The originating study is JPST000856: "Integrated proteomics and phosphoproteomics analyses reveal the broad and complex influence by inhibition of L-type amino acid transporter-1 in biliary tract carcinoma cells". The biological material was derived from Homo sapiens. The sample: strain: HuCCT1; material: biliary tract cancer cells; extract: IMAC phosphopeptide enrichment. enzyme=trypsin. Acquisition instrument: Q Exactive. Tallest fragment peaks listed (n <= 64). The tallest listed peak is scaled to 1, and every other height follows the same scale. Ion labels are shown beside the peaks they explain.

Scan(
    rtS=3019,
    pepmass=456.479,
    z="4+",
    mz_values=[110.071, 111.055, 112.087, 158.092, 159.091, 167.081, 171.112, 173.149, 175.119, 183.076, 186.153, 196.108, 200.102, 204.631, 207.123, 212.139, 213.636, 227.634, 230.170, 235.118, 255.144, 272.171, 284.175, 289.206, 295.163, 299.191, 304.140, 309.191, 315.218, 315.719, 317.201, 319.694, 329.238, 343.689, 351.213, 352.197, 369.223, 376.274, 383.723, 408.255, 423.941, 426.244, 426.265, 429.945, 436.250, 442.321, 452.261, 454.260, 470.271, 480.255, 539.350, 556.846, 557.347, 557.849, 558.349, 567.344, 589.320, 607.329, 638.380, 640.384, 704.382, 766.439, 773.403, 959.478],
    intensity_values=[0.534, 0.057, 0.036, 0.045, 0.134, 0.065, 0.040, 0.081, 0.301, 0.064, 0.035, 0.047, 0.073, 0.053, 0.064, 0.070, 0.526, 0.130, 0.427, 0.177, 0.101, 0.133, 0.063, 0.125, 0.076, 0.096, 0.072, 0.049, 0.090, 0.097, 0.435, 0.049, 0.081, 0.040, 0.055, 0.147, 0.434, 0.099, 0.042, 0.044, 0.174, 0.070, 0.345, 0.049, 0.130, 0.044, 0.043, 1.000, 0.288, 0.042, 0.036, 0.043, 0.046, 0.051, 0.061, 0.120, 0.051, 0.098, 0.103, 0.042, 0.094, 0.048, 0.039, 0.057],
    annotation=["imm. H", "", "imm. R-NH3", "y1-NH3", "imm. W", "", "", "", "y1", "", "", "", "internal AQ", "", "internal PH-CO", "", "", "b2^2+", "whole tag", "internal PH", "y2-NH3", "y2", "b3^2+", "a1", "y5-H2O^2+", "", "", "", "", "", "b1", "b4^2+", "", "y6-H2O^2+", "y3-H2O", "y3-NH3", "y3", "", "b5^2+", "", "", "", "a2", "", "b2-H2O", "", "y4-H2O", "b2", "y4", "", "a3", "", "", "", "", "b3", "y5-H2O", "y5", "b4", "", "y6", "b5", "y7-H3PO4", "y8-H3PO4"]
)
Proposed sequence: (tmt)-SHIAQWS(ph)PHTPPR
Reliability: 98%
PTMs: a TMT 6/10/11-plex tag on the N-terminus and phosphorylation on S7; Molecular formula: C76[13C]4H121N23[15N]O23P; Theoretical neutral mass: 1821.8879 Da; Bond coverage: 11 of 12; Protein match: Interleukin-6 receptor subunit beta (IL6ST, P40189); Observed mass: 1821.887 Da; Residues the ladder does not order: W6-S7